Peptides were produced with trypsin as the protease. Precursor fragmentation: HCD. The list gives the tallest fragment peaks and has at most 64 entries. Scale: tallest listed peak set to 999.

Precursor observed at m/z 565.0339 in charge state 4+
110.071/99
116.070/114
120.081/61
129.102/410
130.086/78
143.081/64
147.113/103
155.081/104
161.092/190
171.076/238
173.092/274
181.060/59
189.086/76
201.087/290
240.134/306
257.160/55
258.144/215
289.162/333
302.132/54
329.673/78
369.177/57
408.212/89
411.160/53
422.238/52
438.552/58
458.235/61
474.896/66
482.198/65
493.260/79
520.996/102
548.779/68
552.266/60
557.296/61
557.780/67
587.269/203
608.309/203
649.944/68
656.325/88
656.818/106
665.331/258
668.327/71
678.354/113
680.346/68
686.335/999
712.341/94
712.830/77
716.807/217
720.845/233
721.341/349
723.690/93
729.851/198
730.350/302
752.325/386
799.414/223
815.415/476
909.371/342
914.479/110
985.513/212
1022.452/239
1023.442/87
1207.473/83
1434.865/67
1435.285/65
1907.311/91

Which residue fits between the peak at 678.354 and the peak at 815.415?
The peaks are 137.061 apart, matching histidine (H) with residue mass 137.059.

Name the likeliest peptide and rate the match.
AEEKEVIENTEAVHQQFQK
Confidence in the match: confident

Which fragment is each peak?
- H immonium, 110.071
- F immonium, 120.081
- y1-H2O, 129.102
- y1-NH3, 130.086
- y1, 147.113
- a2, 173.092
- b2, 201.087
- y2-H2O, 257.160
- y2-NH3, 258.144
- a3, 302.132
- y6²⁺, 408.212
- y3, 422.238
- y8²⁺, 493.260
- y9-H2O²⁺, 548.779
- y9²⁺, 557.780
- b5, 587.269
- y10²⁺, 608.309
- y11-H2O²⁺, 656.325
- y11-NH3²⁺, 656.818
- y11²⁺, 665.331
- b6-H2O, 668.327
- y5, 678.354
- b6, 686.335
- y12-H2O²⁺, 720.845
- y12-NH3²⁺, 721.341
- y12²⁺, 729.851
- y12²⁺ isotope, 730.350
- b7, 799.414
- y6, 815.415
- y7, 914.479
- y8, 985.513